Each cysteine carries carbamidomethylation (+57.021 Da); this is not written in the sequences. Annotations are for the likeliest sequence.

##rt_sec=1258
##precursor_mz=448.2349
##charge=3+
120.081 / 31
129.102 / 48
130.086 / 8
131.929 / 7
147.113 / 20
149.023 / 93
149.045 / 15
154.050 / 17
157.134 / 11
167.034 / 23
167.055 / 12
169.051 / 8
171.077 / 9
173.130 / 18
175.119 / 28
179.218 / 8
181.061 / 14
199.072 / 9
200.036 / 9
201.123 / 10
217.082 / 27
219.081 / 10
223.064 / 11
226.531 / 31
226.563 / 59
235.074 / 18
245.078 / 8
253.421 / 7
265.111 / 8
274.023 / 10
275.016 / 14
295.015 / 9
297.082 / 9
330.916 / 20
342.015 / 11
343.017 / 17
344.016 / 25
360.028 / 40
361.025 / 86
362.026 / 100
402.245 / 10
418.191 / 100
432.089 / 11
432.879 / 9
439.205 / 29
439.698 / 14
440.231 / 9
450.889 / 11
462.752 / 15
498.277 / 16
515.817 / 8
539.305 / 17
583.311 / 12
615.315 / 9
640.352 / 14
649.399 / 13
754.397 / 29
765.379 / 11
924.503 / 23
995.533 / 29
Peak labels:
175.119	y1+
402.245	y3+
539.305	y4+
640.352	y5+
754.397	y6+
924.503	y8+
462.752	y8++
995.533	y9+
498.277	y9++
615.315	y11++
201.123	b2+
583.311	y11-CH4SO++
173.130	a2+
Interpretation: ISM[Oxidation]AGLNTHNIR
Assignment confidence: 99%
Modified residues: oxidation on M3; Theoretical neutral mass: 1341.6823 Da; Precursor error: +0.4 ppm; Explained intensity: 18%; Bond coverage: 9 of 11; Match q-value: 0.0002; Protein match: Aspartate aminotransferase (FOMPIDRAFT_1021172, S8EM07); Residues: 389-400; Measured neutral mass: 1341.683 Da

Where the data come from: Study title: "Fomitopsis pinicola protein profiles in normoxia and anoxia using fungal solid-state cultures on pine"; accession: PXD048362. Sample source (organism): Fomitopsis pinicola. Enzymatic digestion was performed using trypsin. The measurements were made on Orbitrap Exploris 480.